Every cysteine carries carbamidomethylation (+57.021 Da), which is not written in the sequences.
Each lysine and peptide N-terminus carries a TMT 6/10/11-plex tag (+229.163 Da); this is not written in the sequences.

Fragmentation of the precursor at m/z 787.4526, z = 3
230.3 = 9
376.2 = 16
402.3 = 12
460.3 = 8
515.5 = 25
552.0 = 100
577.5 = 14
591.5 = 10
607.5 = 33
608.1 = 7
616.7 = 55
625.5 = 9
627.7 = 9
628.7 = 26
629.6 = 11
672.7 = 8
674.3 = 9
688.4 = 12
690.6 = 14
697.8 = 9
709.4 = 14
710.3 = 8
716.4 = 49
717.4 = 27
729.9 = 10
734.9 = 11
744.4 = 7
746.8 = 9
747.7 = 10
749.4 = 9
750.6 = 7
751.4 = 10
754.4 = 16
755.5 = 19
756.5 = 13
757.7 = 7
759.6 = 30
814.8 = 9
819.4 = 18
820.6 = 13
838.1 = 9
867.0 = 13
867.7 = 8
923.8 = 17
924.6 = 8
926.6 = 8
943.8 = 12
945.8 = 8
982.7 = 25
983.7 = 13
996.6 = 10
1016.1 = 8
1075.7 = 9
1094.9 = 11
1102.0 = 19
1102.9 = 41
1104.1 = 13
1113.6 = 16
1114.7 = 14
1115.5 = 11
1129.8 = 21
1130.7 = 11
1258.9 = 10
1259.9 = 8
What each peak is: y1 376.2; b2 402.3; b3 515.5; y6++ 552.0; y7-H2O++ 607.5; y7++ 616.7; b4 628.7; b4 M+1 629.6; y8++ 674.3; y9++ 709.4; b13++ or b5 814.8; y11++ 867.0; y12++ 923.8; b6 943.8; y14++ 1016.1; y6 1102.9; b8 1129.8; b8 M+1 1130.7; b9 1258.9; b9 M+1 1259.9
Peptide candidates:
1) TAILWEADEPGQSKK, probability 99%
Modified residues: only the fixed ones
Elemental formula: C98[13C]12H177N22[15N]3O31
Theoretical neutral mass: 2359.3356 Da
Backbone bonds with an ion: 9 of 14
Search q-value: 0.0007
Taxon: Pelagomonas calceolata
Residues the ladder does not order: W5-E6, P10-K14

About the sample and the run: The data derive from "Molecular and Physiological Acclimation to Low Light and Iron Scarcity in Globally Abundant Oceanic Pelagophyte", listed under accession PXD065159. Sample: Pelagomonas calceolata. The study examines how the marine pelagophyte Pelagomonas calceolata acclimates to combined iron and light limitation. Cultures grown at high or low light and iron replete, deplete, or iron-resupplied were sampled at day and night for TMT-labelled proteomics, pooled into five TMT 10-plex sets with internal reference channels and fractionated by high-pH chromatography. The sample: strain: CCMP1756; material: cells; medium: Aquil synthetic seawater; mixed conditions: iron replete, deplete and resupply at high and low light, day and night, plus pooled reference; fraction: 3. Proteolysis was carried out with trypsin. Instrument used: LTQ Orbitrap Velos. Fragmentation used: CID. Fragment m/z values are accurate only to about 0.5.